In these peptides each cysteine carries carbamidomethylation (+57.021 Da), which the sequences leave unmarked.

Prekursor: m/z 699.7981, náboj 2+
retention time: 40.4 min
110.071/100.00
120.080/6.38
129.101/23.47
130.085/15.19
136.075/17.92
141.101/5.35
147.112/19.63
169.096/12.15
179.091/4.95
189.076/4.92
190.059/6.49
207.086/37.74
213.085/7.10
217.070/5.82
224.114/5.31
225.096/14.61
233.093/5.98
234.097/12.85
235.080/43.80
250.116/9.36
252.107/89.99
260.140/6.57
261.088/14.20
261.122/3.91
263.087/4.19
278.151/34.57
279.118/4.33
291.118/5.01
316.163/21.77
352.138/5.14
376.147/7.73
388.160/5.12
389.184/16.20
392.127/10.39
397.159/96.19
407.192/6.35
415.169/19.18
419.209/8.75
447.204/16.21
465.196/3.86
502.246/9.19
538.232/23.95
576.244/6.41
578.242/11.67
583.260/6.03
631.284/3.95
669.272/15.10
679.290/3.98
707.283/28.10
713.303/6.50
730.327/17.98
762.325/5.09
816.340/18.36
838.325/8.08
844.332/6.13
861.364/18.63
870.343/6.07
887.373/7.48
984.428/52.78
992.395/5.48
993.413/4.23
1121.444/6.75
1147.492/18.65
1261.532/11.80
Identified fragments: y1 147.112; y2 278.151; y3 407.192; y4 538.232; y5 669.272; y6 816.340; y7 887.373; y8 984.428; y9 1147.492; y10 1261.532; b2 252.107; b3 415.169; b5 583.260; b6 730.327; b7 861.364; b8 992.395; b9 1121.444; y1-H2O 129.101; y1-NH3 130.085; y2-H2O 260.140; y2-NH3 261.122; y3-H2O 389.184; y7-NH3 870.343; b2-H2O 234.097; b2-NH3 235.080; b3-H2O 397.159; b6-NH3 713.303; b7-NH3 844.332; a2 224.114; PA-CO internal 141.101; PA internal 169.096; ME-CO internal 233.093; ME internal 261.088; MM internal 263.087; PAF internal 316.163; MME internal 392.127; PAFM internal 447.204; PAFMM internal 578.242; PAFMME internal 707.283; imm H 110.071; imm F 120.080; imm Y 136.075
Peptide call: HNYPAFMMEMK (firm)
Elemental formula: C62H91N15O16S3
Calculated monoisotopic mass: 1397.5930 Da
Mass error: -8.1 ppm
Backbone bonds with an ion: 10 of 10
Protein: Retrotransposon-derived protein PEG10 (PEG10, Q86TG7)
Residues: 145-155

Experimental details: The sample analysed here came from Homo sapiens. Precursor fragmentation: HCD.